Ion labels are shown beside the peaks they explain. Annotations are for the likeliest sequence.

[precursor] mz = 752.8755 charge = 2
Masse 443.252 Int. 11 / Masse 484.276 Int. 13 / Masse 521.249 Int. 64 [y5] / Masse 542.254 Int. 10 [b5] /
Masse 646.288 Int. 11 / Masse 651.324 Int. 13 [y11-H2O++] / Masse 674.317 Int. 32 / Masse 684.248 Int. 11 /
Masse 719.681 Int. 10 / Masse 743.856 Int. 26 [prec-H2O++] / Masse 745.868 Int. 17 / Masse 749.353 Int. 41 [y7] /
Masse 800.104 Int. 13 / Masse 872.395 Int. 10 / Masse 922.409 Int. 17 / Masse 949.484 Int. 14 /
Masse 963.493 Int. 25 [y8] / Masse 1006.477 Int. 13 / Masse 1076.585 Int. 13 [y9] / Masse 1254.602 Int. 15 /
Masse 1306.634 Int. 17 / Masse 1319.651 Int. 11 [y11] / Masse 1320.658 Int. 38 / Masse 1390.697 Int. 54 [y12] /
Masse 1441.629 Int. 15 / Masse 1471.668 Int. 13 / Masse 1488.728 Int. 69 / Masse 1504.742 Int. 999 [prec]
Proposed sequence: NADQLK(hib)EVGMASR, 90%
PTMs: hydroxyisobutyrylation on K6
Chemical formula: C61H105N19O23S
Theoretical neutral mass: 1503.7351 Da
Cleavages seen: 6 of 12
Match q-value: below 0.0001
Taxon: Mus musculus
Order not shown by the fragments: D3-Q4, E7-V8, G9-R13

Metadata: Organism of origin: Mus musculus. Conditions of this sample: material: kidney. The protease used was trypsin. Analysis was carried out on timsTOF Pro. Charge deconvolution was applied to those fragments whose charge was readable.